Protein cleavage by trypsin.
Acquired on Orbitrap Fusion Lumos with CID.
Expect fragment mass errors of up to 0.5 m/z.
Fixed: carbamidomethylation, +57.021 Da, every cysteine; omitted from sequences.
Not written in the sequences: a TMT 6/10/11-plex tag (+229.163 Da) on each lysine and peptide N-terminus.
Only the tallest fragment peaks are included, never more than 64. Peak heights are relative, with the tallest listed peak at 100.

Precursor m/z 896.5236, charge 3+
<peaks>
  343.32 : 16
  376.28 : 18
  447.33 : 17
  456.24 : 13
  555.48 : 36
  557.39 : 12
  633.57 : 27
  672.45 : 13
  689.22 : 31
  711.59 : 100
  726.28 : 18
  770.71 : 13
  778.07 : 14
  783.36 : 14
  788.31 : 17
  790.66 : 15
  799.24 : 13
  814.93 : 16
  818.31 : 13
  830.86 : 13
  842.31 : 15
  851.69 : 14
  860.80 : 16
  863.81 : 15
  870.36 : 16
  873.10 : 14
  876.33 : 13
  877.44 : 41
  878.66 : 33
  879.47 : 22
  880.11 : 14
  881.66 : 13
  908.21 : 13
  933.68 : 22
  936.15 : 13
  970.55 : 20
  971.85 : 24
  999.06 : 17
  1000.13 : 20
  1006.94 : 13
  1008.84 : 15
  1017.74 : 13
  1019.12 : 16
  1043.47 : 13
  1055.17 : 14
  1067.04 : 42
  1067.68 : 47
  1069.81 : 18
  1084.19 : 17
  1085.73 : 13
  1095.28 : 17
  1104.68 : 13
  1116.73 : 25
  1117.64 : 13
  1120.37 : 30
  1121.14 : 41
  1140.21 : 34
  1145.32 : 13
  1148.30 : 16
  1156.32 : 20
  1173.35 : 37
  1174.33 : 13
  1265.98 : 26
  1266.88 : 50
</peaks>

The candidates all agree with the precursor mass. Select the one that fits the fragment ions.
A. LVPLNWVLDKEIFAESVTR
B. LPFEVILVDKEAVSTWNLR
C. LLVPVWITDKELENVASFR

Answer: C (LLVPVWITDKELENVASFR). Tally of matched b and y ions: 2 for A, 5 for B and 14 for C.

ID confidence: firm, 99%
Fragment ions: 711.59 y10^2; 1067.04 y16^2; 1116.73 y17^2; 1173.35 y18^2; 343.32 b1; 456.24 b2; 555.48 b3; 1266.88 b9; 877.44 b11^2; 933.68 b12^2; 1055.17 b14^2; 1104.68 b15^2; 1140.21 b16^2